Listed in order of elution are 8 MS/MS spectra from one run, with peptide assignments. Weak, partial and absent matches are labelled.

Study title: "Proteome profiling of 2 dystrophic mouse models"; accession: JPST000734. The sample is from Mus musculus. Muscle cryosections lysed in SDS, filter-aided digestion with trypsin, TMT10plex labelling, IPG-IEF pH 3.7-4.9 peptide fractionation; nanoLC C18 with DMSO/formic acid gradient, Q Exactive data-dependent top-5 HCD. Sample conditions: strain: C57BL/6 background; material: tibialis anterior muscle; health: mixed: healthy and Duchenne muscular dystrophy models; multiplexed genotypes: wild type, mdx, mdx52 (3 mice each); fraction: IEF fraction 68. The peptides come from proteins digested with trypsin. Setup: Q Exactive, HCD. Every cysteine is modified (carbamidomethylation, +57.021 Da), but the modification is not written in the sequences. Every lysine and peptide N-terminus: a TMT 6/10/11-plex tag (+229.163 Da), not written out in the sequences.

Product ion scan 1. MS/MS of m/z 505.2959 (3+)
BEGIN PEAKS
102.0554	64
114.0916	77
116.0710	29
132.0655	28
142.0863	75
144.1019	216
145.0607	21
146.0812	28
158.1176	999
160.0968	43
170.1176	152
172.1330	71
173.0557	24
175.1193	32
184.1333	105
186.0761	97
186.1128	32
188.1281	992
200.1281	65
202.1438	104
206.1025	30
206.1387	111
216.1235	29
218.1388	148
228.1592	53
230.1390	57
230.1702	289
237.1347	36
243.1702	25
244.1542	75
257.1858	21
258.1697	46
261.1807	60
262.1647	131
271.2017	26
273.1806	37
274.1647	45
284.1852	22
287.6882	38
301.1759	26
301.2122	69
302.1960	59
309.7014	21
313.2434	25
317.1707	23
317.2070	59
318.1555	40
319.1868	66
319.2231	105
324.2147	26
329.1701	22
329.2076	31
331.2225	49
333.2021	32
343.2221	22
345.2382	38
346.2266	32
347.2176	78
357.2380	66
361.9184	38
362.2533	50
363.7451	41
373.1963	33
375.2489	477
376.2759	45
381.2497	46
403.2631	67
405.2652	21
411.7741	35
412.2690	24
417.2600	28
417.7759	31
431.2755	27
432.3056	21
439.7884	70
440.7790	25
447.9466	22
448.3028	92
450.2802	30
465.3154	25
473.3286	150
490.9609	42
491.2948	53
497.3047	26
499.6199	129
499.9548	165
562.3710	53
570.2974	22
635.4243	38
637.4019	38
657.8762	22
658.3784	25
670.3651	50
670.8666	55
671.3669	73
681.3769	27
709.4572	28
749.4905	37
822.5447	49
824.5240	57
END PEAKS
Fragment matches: none
Proposed sequence: no confident match

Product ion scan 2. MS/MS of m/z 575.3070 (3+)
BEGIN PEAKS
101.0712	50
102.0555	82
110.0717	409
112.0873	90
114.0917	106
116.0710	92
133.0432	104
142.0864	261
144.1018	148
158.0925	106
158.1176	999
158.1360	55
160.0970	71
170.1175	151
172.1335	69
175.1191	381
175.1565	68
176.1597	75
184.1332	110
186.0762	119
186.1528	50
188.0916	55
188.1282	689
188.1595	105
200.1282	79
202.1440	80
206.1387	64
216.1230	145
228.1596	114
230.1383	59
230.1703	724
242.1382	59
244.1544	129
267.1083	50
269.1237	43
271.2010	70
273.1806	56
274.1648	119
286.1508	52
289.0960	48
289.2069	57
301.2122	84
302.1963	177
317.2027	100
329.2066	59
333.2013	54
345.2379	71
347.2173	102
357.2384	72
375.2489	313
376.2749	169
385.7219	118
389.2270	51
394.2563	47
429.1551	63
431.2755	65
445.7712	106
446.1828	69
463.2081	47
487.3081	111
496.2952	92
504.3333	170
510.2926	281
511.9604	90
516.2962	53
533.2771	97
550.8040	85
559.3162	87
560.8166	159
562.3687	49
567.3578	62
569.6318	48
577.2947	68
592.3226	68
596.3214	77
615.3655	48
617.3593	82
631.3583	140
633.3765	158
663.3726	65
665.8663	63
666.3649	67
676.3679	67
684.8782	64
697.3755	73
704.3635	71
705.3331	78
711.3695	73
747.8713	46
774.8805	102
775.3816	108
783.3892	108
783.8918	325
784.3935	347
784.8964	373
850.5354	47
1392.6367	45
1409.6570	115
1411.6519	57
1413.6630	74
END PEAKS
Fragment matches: [(175.1191, "y1 +R"), (463.2081, "y3 +CQ"), (705.3331, "y5 +EL"), (596.3214, "y7^2 +KE"), (704.3635, "y9^2 +SE"), (317.2027, "b1 +S"), (533.2771, "b3 +SE"), (445.7712, "b4^2 +K"), (510.2926, "b5^2 +E"), (631.3583, "b7^2 +EL"), (711.3695, "b8^2 +C"), (158.0925, "y1-NH3"), (286.1508, "y2-NH3"), (446.1828, "y3-NH3"), (289.2069, "a1"), (569.6318, "prec-NH3^3"), (101.0712, "immonium Q"), (102.0555, "immonium E"), (112.0873, "immonium R-NH3"), (133.0432, "immonium C(cam)"), (230.1703, "whole tag")]
Proposed sequence: SSEKEELCQR [90%]
Precursor mass error: +0.9 ppm
Bond coverage: 7 of 9
Order taken from the database: S2-E3, E6-L7

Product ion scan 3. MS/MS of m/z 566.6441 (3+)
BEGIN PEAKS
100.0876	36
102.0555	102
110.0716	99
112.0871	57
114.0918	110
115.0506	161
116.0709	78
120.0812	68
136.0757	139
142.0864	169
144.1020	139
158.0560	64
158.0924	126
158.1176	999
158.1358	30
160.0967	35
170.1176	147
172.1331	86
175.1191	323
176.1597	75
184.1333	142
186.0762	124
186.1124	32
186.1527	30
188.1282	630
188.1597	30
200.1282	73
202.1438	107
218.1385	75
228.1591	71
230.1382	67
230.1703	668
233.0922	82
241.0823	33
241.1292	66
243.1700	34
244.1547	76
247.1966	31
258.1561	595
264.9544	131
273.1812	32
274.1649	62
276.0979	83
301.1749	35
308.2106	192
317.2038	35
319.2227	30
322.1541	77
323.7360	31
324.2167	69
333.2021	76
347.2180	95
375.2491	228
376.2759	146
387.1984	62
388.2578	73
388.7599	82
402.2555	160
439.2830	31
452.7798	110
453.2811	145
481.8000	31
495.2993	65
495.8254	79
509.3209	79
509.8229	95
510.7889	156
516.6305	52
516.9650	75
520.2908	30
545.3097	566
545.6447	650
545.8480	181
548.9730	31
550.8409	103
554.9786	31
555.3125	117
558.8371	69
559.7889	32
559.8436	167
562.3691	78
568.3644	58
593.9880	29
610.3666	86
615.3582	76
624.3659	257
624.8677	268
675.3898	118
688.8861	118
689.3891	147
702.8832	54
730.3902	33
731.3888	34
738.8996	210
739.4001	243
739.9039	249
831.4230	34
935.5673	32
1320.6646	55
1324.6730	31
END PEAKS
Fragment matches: [(175.1191, "y1 +R"), (322.1541, "y2 +M(ox)"), (317.2038, "b1 +S"), (402.2555, "b3^2 +KE"), (452.7798, "b4^2 +T"), (509.3209, "b5^2 +L"), (559.8436, "b6^2 +T"), (624.3659, "b7^2 +E"), (688.8861, "b8^2 +E"), (158.0924, "y1-NH3"), (258.1561, "y2-CH4SO"), (387.1984, "y3-CH4SO"), (831.4230, "y7-CH4SO"), (550.8409, "b6-H2O^2"), (615.3582, "b7-H2O^2"), (545.3097, "prec-CH4SO^3"), (102.0555, "immonium E"), (112.0871, "immonium R-NH3"), (230.1703, "whole tag"), (509.8229, "b5^2 isotope"), (545.6447, "prec-CH4SO^3 isotope"), (624.8677, "b7^2 isotope"), (689.3891, "b8^2 isotope")]
Proposed sequence: SKETLTEEM(ox)R [80%]; alternatively another sequence or form [20%]

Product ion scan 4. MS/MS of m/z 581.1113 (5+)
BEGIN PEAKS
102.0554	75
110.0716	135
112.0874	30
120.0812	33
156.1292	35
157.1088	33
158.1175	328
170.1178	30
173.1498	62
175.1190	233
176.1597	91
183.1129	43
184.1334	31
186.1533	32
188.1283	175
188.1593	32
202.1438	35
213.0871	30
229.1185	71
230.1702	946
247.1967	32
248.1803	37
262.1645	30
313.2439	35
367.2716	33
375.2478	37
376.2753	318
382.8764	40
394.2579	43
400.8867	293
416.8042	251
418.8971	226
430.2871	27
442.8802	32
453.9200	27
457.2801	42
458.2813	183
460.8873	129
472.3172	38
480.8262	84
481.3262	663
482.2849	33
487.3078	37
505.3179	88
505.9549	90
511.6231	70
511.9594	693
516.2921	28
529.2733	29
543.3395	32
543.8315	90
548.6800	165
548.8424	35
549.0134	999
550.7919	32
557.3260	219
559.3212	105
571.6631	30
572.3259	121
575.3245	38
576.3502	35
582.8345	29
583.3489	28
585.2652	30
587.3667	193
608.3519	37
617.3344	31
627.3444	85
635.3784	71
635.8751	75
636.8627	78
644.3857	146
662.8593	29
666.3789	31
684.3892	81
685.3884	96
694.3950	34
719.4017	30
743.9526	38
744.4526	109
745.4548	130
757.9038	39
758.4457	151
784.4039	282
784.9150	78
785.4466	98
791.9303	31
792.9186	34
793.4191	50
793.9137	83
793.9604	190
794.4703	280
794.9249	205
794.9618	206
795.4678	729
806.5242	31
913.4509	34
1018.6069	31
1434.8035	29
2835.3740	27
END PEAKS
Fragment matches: none
Proposed sequence: no confident match

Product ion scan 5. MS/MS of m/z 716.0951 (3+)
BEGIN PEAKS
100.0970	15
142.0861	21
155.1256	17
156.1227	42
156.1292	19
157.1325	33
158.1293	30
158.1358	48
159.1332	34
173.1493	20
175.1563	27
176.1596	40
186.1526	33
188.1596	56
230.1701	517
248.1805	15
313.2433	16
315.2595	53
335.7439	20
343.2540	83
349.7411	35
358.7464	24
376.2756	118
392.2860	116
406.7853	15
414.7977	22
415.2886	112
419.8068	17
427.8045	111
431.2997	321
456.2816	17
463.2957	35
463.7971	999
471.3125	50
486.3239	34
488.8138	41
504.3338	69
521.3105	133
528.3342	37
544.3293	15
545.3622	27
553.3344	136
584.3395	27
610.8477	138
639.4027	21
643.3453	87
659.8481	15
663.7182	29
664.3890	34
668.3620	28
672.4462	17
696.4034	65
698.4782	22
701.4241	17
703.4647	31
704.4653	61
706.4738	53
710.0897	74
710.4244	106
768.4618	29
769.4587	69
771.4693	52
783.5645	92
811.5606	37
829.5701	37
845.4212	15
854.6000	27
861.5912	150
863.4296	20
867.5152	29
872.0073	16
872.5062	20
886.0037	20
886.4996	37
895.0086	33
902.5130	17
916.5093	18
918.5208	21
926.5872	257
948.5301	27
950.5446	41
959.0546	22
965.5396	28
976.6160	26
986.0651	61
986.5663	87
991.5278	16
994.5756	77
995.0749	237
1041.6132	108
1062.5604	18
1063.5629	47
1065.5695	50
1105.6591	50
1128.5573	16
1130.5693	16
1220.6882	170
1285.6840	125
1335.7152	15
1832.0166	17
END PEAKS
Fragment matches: none
Proposed sequence: unidentified

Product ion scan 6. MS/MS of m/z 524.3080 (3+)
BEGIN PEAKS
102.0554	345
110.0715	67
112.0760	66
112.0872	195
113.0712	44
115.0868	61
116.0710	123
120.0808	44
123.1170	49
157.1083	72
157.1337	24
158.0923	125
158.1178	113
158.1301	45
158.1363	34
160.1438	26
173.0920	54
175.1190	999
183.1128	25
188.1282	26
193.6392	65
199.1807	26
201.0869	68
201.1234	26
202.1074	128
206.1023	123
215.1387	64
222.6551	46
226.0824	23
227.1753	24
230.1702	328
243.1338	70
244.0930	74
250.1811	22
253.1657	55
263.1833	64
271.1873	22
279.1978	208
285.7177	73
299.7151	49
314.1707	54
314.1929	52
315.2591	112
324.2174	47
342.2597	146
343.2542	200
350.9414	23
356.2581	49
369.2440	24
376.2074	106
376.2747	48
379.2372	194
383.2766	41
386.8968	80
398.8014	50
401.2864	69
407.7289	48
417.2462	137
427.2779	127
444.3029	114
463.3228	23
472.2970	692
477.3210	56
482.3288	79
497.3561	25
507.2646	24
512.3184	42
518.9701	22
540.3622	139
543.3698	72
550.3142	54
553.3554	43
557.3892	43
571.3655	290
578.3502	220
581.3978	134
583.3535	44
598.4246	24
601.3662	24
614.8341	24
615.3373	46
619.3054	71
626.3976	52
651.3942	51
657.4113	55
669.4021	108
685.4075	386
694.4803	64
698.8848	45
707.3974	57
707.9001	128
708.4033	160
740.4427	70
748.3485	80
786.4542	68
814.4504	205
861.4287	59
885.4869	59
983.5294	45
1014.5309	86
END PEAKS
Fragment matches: [(175.1190, "y1 +R"), (444.3029, "y3 +LR"), (222.6551, "y3^2"), (557.3892, "y4 +L"), (279.1978, "y4^2"), (379.2372, "y6^2 +AE"), (550.3142, "y9^2 +VNE"), (614.8341, "y10^2 +E"), (343.2542, "b1 +L"), (472.2970, "b2 +E"), (571.3655, "b3 +V"), (685.4075, "b4 +N"), (814.4504, "b5 +E"), (885.4869, "b6 +A"), (1014.5309, "b7 +E"), (157.1083, "y1-H2O"), (158.0923, "y1-NH3"), (314.1929, "y2-NH3"), (427.2779, "y3-NH3"), (540.3622, "y4-NH3"), (669.4021, "y5-NH3"), (740.4427, "y6-NH3"), (983.5294, "y8-NH3"), (553.3554, "b3-H2O"), (315.2591, "a1"), (543.3698, "a3"), (657.4113, "a4"), (786.4542, "a5"), (173.0920, "internal-EA-CO"), (199.1807, "internal-LL-CO"), (201.0869, "internal-EA"), (215.1387, "internal-EL-CO"), (226.0824, "internal-NE-H2O"), (227.1753, "internal-LL"), (243.1338, "internal-EL"), (244.0930, "internal-NE"), (314.1707, "internal-AEL"), (383.2766, "internal-LLR"), (512.3184, "internal-ELLR"), (102.0554, "immonium E"), (112.0872, "immonium R-NH3"), (230.1702, "whole tag")]
Proposed sequence: LEVNEAELLRR [99%]
Precursor mass error: -1.3 ppm
Bond coverage: 9 of 10
Order taken from the database: L9-R10

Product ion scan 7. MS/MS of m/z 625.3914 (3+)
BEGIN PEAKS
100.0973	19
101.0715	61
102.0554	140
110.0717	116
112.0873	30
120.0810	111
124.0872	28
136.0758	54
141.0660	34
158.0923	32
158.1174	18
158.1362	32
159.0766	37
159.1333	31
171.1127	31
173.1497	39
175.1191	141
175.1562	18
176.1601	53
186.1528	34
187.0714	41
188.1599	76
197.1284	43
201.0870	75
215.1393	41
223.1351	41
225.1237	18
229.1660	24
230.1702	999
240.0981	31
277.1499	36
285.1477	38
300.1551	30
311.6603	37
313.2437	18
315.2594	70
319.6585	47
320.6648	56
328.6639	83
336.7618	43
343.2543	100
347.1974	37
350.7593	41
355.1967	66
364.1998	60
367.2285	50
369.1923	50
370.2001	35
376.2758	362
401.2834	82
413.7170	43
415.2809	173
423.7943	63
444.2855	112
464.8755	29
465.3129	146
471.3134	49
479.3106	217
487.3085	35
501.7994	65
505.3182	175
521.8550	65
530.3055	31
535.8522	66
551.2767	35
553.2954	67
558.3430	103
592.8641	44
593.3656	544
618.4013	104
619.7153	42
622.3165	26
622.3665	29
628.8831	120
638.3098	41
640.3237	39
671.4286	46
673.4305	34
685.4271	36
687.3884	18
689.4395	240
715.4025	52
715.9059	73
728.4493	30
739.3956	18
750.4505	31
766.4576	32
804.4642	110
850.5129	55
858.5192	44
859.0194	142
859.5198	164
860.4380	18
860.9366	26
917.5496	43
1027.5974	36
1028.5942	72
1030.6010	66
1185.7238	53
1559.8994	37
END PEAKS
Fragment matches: [(376.2758, "y1 +K"), (505.3182, "y2 +E"), (618.4013, "y3 +L"), (689.4395, "y4 +A"), (804.4642, "y5 +D"), (917.5496, "y6 +L"), (766.4576, "y9^2 +KEQ"), (343.2543, "b1 +L"), (350.7593, "b2^2 +K"), (415.2809, "b3^2 +E"), (479.3106, "b4^2 +Q"), (535.8522, "b5^2 +L"), (1185.7238, "b6 +D"), (593.3656, "b6^2"), (628.8831, "b7^2 +A"), (685.4271, "b8^2 +L"), (487.3085, "y2-H2O"), (671.4286, "y4-H2O"), (1027.5974, "y7-H2O"), (315.2594, "a1"), (619.7153, "prec-NH3^3"), (300.1551, "internal-LDA"), (728.4493, "internal-KEQL"), (101.0715, "immonium Q"), (102.0554, "immonium E"), (230.1702, "whole tag")]
Proposed sequence: LKEQLDALEK [99%]
Precursor mass error: +1.6 ppm
Bond coverage: 9 of 9
Order taken from the database: none

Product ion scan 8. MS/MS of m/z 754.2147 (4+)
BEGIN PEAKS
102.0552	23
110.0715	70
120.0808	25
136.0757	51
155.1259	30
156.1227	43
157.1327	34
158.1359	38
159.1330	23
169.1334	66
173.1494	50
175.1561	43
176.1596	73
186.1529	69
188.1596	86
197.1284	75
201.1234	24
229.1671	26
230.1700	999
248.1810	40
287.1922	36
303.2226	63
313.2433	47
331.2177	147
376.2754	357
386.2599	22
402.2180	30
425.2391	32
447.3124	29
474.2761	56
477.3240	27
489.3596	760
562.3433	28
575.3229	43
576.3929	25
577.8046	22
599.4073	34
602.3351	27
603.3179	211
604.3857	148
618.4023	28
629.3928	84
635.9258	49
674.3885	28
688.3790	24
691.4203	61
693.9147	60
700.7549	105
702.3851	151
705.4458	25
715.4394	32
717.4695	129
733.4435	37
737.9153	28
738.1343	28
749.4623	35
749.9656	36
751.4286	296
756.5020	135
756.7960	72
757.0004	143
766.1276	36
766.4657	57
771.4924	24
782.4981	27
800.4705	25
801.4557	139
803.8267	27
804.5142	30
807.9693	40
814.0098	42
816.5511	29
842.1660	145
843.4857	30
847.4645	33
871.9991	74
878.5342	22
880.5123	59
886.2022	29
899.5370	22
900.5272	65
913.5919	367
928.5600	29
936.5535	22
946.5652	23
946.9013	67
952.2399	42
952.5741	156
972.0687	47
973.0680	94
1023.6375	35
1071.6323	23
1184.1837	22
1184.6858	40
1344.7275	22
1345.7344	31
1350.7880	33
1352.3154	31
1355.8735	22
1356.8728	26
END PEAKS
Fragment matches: none
Proposed sequence: no peptide assigned